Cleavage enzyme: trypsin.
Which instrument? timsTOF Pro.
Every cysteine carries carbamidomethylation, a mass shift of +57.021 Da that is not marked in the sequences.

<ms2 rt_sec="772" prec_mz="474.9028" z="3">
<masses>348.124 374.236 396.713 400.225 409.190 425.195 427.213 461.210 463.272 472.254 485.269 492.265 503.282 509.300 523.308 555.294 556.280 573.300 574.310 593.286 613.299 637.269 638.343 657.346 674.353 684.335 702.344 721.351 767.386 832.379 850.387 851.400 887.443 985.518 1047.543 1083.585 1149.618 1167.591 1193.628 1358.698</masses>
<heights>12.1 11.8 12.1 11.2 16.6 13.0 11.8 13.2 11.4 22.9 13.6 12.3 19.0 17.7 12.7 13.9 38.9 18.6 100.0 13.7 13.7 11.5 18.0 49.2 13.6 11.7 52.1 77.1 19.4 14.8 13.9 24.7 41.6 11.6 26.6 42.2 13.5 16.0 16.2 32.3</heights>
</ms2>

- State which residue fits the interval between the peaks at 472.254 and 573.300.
  The separation is 101.046, consistent with threonine (T) at residue mass 101.048.

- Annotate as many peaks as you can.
  374.236 y(3) +INK
503.282 y(4) +E
574.310 y(5) +A
721.351 y(6) +M(+15.99)
850.387 y(7) +E
638.343 y(11)(2+)
472.254 b(4)
573.300 b(5) +T
702.344 b(6) +E
425.195 b(7)(2+) +M(+15.99)
485.269 y(4)-H2O
657.346 y(6)-CH4SO
832.379 y(7)-H2O
887.443 y(8)-CH4SO
509.300 b(5)-CH4SO
555.294 b(5)-H2O
556.280 b(5)-NH3
684.335 b(6)-H2O
674.353 a(6)
427.213 internal PVTE

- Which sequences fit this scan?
  M(+15.99)KPVTEM(+15.99)AEINK
Conf.: confident

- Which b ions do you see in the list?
  b4, b5, b6 and b7.

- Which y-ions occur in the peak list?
  y3, y4, y5, y6, y7 and y11.